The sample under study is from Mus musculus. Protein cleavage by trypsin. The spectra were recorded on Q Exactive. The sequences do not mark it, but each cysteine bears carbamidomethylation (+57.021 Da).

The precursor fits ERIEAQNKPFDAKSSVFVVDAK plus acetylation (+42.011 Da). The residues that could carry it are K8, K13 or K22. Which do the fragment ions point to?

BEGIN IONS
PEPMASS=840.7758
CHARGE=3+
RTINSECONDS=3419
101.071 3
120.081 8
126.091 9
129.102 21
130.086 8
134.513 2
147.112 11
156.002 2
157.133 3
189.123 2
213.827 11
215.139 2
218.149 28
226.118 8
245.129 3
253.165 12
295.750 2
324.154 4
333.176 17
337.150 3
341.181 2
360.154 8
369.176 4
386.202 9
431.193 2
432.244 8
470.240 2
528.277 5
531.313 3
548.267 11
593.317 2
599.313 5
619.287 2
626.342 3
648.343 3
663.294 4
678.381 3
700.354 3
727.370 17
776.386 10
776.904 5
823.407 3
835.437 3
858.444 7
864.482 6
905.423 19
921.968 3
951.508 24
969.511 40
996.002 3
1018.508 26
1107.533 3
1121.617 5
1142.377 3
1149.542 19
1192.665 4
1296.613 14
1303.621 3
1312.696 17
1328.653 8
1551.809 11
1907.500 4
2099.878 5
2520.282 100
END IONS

Site: K13. Peptide: ERIEAQNKPFDAK[+42.0106]SSVFVVDAK. b8 at 969.511, y10 at 1121.617 and b11 at 1328.653 can be explained by K13 but not by K8. A fit to y1 at 147.112, y2 at 218.149 and y3 at 333.176 is obtained with K13 and not with K22.

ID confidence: 99%
Assigned peaks: 969.511 is b8 | 218.149 is y2 | 951.508 is y9 | 129.102 is y1-H2O | 727.370 is b6 | 333.176 is y3 | 147.112 is y1 | 1551.809 is y14 | 126.091 is K(ac)-NH3 immonium | 120.081 is F immonium | 1328.653 is b11 | 360.154 is int(PFD) | 432.244 is y4 | 130.086 is y1-NH3 | 864.482 is y8 | 528.277 is b4 | 599.313 is b5 | 1121.617 is y10 | 1192.665 is y11 | 531.313 is y5 | 678.381 is y6 | 921.968 is b16++ | 101.071 is Q immonium | 823.407 is b7-H2O | 700.354 is b12++ | 431.193 is int(PFDA)